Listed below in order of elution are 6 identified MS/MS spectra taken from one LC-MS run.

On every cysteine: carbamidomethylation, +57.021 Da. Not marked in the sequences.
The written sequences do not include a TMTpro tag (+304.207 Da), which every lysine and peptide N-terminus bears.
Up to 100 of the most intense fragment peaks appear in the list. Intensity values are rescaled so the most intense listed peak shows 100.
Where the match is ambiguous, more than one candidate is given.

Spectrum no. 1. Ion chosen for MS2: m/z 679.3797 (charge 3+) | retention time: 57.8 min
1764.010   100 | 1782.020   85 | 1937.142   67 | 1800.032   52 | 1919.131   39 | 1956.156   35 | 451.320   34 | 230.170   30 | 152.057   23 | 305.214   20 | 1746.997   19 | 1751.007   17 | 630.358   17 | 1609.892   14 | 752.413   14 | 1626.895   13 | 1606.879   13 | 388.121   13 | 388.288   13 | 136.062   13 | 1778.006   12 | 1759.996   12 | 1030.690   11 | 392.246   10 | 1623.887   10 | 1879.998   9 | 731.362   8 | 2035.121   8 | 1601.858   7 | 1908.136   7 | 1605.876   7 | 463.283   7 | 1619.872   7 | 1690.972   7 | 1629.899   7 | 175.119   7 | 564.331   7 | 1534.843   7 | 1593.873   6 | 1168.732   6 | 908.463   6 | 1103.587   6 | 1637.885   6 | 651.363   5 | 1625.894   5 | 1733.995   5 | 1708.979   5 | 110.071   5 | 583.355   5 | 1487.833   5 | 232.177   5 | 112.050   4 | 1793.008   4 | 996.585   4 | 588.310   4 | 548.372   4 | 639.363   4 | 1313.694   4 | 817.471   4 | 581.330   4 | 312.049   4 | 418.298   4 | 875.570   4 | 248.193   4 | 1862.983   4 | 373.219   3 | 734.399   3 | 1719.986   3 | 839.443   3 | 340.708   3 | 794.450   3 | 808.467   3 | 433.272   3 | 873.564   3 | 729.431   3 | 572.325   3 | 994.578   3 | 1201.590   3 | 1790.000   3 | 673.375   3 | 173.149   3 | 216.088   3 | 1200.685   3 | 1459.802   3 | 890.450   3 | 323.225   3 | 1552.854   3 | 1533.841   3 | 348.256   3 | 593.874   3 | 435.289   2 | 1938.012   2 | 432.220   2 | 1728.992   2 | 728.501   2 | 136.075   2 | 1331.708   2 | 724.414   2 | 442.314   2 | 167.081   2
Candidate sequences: {"SATSTSS[Phospho]FKK": "85%"}
Fragment ions: 305.214 (whole tag) | 392.246 (b1) | 435.289 (a2) | 442.314 (y2(2+)) | 451.320 (y1) | 463.283 (b2) | 564.331 (b3) | 593.874 (y5-H3PO4(2+)) | 651.363 (b4) | 673.375 (precursor-H2O(3+)) | 724.414 (a5) | 734.399 (b5-H2O) | 752.413 (b5) | 839.443 (b6) | 908.463 (b7-H3PO4) | 1030.690 (y3) | 1487.833 (b9-H3PO4)

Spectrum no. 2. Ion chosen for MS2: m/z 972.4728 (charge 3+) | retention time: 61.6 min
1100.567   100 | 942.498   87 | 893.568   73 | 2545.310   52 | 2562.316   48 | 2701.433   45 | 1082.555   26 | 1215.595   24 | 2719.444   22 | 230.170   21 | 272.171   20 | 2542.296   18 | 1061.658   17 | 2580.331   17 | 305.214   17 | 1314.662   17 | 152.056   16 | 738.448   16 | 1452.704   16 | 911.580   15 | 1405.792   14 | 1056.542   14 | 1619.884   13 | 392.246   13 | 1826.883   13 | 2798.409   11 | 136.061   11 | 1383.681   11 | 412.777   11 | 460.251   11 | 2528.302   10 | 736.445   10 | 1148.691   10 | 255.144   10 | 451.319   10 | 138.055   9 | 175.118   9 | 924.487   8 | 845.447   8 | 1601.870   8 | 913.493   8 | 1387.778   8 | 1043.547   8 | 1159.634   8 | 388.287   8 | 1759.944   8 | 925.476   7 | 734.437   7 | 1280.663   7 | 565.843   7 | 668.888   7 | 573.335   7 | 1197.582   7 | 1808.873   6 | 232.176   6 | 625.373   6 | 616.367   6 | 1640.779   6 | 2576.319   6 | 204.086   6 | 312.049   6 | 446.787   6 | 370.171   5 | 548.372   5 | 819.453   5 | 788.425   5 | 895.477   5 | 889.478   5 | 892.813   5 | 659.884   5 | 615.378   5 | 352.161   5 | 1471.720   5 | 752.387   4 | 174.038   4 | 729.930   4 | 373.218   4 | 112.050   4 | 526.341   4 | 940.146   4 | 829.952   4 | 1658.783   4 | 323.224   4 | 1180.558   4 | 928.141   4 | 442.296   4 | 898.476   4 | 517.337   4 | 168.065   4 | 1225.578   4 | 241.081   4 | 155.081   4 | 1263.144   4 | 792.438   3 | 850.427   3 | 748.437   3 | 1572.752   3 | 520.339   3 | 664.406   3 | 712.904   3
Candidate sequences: {"SKSPAST[Phospho]S[Phospho]SVN[Deamidated]GTPGSQLSTPR": "90%"}
Fragment ions: 155.081 (internal-PG) | 175.118 (y1) | 255.144 (y2-NH3) | 272.171 (y2) | 305.214 (whole tag) | 370.171 (internal-PGSQ) | 373.218 (y3) | 392.246 (b1) | 412.777 (b2(2+)) | 460.251 (y4) | 520.339 (internal-KS) | 573.335 (y5) | 625.373 (b7-H3PO4(2+)) | 752.387 (b9-H3PO4(2+)) | 788.425 (y7) | 845.447 (y8) | 893.568 (b3-H2O) | 911.580 (b3) | 924.487 (y9-H2O) | 925.476 (y9-NH3) | 942.498 (y9) | 1043.547 (y10) | 1061.658 (b5-H2O) | 1082.555 (y11-H2O) | 1100.567 (y11) | 1148.691 (b6-H2O) | 1197.582 (y12-H2O) | 1215.595 (y12) | 1314.662 (y13) | 1383.681 (y14-H2O)

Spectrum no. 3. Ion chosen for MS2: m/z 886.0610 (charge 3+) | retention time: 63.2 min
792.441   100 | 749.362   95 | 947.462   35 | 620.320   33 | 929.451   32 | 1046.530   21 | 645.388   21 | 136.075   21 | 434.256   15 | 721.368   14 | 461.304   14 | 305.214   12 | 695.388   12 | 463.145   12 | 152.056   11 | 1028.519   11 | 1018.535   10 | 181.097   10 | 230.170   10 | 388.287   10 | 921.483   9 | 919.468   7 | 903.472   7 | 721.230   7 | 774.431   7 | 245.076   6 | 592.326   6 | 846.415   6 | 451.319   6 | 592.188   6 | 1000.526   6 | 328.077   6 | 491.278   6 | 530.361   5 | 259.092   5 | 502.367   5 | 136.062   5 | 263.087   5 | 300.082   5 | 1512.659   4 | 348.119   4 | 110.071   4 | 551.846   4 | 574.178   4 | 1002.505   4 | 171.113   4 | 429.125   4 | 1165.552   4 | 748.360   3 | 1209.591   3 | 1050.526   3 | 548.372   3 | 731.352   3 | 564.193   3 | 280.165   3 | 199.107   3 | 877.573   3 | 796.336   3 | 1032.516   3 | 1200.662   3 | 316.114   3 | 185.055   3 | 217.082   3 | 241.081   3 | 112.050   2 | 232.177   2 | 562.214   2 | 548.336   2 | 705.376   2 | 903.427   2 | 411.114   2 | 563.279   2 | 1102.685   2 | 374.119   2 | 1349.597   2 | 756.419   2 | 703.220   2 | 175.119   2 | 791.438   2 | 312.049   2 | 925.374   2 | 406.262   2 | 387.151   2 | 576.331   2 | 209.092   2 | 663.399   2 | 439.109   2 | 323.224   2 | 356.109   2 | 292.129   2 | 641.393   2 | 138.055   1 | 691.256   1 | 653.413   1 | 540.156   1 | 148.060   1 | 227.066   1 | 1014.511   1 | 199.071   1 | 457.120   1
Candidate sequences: {"EGEEPTVYS[Phospho]DDEEPKDE": "99%"}
Fragment ions: 136.075 (immonium Y) | 148.060 (y1) | 171.113 (internal-PT-CO) | 181.097 (internal-PT-H2O) | 199.107 (internal-PT) | 241.081 (internal-EE-H2O) | 245.076 (y2-H2O) | 259.092 (internal-EE) | 263.087 (y2) | 305.214 (whole tag) | 316.114 (internal-GEE) | 356.109 (internal-DEE-H2O) | 374.119 (internal-DEE) | 406.262 (a1) | 434.256 (b1) | 491.278 (b2) | 502.367 (internal-PK-CO) | 530.361 (internal-PK) | 548.336 (internal-KD) | 592.326 (a3) | 620.320 (b3) | 645.388 (internal-PKD) | 695.388 (y3) | 721.368 (a4) | 731.352 (b4-H2O) | 749.362 (b4) | 774.431 (y4-H2O) | 792.441 (y4) | 846.415 (b5) | 903.472 (y5-H2O) | 919.468 (a6) | 921.483 (y5) | 929.451 (b6-H2O) | 947.462 (b6) | 1018.535 (a7) | 1028.519 (b7-H2O) | 1032.516 (y6-H2O) | 1046.530 (b7) | 1050.526 (y6) | 1165.552 (y7) | 1209.591 (b8) | 1349.597 (y9-H3PO4) | 1512.659 (y10-H3PO4)

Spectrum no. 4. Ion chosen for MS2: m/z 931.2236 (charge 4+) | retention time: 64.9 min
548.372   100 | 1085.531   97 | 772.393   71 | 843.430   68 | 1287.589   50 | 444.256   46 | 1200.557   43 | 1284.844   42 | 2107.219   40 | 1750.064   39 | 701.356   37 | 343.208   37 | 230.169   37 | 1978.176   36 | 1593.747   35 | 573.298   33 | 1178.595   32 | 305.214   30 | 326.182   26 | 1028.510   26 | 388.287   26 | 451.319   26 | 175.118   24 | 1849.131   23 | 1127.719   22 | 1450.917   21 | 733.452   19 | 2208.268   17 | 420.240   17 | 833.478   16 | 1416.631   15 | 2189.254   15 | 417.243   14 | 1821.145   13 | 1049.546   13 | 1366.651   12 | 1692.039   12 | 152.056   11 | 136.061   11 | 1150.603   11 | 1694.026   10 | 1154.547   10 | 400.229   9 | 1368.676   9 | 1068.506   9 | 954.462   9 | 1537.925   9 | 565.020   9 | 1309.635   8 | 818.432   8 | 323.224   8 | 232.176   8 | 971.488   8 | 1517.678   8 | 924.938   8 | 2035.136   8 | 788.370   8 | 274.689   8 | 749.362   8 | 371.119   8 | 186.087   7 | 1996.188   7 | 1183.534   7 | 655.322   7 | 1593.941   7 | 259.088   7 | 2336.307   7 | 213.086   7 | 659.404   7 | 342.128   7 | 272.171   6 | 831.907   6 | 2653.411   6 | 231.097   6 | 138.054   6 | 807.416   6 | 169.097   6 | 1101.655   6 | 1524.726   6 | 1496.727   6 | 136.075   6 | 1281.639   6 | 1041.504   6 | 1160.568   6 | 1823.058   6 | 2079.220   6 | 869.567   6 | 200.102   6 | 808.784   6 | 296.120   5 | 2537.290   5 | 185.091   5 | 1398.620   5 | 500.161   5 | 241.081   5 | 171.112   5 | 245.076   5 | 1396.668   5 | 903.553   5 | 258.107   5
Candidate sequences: {"DKKPSLEGVEET[Phospho]ESN[Deamidated]GGQAAQETPAR": "90%"}
Fragment ions: 169.097 (internal-PA) | 175.118 (y1) | 185.091 (internal-PS) | 186.087 (internal-GQ) | 200.102 (internal-QA) | 213.086 (internal-ET-H2O) | 231.097 (internal-ET) | 258.107 (internal-QE) | 305.214 (whole tag) | 326.182 (y3-NH3) | 343.208 (y3) | 420.240 (b1) | 444.256 (y4) | 573.298 (y5) | 701.356 (y6) | 772.393 (y7) | 843.430 (y8) | 954.462 (y9-NH3) | 971.488 (y9) | 1028.510 (y10) | 1068.506 (y11-NH3) | 1085.531 (y11) | 1183.534 (y12-NH3) | 1200.557 (y12) | 1284.844 (b3) | 1287.589 (y13) | 1398.620 (y14-H2O) | 1416.631 (y14) | 1450.917 (b5-H2O) | 1694.026 (b7-NH3) | 1750.064 (b8-H2O) | 1849.131 (b9-H2O) | 1978.176 (b10-H2O) | 1996.188 (b10) | 2107.219 (b11-H2O) | 2208.268 (b12-H3PO4) | 2653.411 (b17-H3PO4)

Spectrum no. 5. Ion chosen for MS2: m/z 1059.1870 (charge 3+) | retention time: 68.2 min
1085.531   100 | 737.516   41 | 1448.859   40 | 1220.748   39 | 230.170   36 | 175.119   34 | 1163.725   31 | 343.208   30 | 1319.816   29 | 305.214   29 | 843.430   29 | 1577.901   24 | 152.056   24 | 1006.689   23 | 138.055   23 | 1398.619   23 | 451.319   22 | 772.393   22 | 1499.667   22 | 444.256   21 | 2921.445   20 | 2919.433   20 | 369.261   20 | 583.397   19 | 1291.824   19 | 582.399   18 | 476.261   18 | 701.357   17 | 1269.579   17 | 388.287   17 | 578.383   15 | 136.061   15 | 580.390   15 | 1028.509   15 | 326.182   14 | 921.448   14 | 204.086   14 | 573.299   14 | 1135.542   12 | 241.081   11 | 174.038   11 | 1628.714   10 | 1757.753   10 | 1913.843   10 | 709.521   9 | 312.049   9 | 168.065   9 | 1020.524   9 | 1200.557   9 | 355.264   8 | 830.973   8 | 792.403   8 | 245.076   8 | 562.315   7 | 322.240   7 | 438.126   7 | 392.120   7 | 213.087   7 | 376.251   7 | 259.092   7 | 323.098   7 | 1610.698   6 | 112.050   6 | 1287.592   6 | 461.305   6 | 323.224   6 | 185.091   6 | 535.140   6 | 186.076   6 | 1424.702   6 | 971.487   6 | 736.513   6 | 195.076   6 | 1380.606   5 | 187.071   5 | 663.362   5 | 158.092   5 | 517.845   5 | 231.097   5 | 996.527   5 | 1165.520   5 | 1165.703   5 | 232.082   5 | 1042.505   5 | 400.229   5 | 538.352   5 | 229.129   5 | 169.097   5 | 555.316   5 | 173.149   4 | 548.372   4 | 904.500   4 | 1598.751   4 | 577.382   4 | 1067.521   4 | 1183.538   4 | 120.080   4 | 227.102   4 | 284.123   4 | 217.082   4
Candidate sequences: {"KPSLEGVEETES[Phospho]N[Deamidated]GGQAAQETPAR picked at isotope +1": "90%"}
Fragment ions: 158.092 (y1-NH3) | 169.097 (internal-PA) | 175.119 (y1) | 185.091 (internal-PS) | 187.071 (internal-EG) | 213.087 (internal-ET-H2O) | 229.129 (y2-NH3) | 231.097 (internal-ET) | 241.081 (internal-EE-H2O) | 259.092 (internal-EE) | 305.214 (whole tag) | 326.182 (y3-NH3) | 343.208 (y3) | 369.261 (b1(2+)) | 444.256 (y4) | 461.305 (b3(2+)) | 517.845 (b4(2+)) | 573.299 (y5) | 701.357 (y6) | 709.521 (a1) | 737.516 (b1) | 772.393 (y7) | 830.973 (b10-H2O(2+)) | 843.430 (y8) | 904.500 (b11(2+)) | 971.487 (y9) | 996.527 (b13-H3PO4(2+)) | 1028.509 (y10) | 1067.521 (y11-H2O) | 1085.531 (y11) | 1163.725 (b5) | 1183.538 (y12-NH3) | 1200.557 (y12) | 1220.748 (b6) | 1269.579 (y13-H3PO4) | 1291.824 (a7) | 1319.816 (b7) | 1398.619 (y14-H3PO4) | 1448.859 (b8) | 1499.667 (y15-H3PO4) | 1577.901 (b9) | 1628.714 (y16-H3PO4) | 1757.753 (y17-H3PO4) | 1913.843 (y19-H3PO4)

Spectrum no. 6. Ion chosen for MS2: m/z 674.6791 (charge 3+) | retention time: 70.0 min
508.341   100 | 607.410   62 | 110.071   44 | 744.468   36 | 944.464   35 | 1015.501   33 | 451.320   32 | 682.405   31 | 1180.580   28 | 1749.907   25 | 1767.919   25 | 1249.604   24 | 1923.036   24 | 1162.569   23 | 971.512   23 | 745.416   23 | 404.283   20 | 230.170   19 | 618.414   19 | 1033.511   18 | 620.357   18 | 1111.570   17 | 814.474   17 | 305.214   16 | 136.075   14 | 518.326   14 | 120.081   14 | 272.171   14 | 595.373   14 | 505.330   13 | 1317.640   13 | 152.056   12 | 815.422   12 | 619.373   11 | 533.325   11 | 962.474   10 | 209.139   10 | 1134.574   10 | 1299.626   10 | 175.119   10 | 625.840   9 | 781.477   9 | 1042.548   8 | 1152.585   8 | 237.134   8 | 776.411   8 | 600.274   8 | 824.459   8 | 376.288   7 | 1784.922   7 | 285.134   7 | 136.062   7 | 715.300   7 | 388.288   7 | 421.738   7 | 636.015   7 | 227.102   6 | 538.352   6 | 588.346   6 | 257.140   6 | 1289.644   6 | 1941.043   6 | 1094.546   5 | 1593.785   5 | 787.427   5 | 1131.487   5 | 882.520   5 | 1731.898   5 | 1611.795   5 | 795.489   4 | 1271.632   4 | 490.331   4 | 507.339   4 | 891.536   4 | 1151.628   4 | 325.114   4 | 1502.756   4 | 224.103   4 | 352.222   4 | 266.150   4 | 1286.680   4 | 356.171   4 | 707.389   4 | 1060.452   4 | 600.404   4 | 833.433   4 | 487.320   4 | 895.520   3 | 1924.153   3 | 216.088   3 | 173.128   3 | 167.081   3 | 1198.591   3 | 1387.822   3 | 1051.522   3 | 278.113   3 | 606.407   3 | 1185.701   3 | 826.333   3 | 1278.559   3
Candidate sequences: {"VESSS[Phospho]GEAFHVGK": "90%", "VESS[Phospho]SGEAFHVGK": "5%"}
Localization is not certain.
Fragment ions under the best match: 110.071 (immonium H) | 120.081 (immonium F) | 305.214 (whole tag) | 356.171 (internal-AFH) | 376.288 (a1) | 404.283 (b1) | 451.320 (y1) | 490.331 (y2-H2O) | 505.330 (a2) | 508.341 (y2) | 533.325 (b2) | 607.410 (y3) | 620.357 (b3) | 707.389 (b4) | 744.468 (y4) | 776.411 (b5-H3PO4) | 833.433 (b6-H3PO4) | 891.536 (y5) | 962.474 (b7-H3PO4) | 1033.511 (b8-H3PO4) | 1060.452 (b7) | 1131.487 (b8) | 1180.580 (b9-H3PO4) | 1278.559 (b9) | 1317.640 (b10-H3PO4)

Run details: The sample material stems from Mus musculus. Cell lysis in SDS/TEAB, S-trap trypsin digestion, TMTpro labelling, basic pH fractionation into 12 concatenated fractions; part analysed as total proteome, rest Fe-NTA phosphopeptide enriched; nanoLC C18 120 min gradient, Orbitrap Eclipse DDA. The peptides come from proteins digested with trypsin.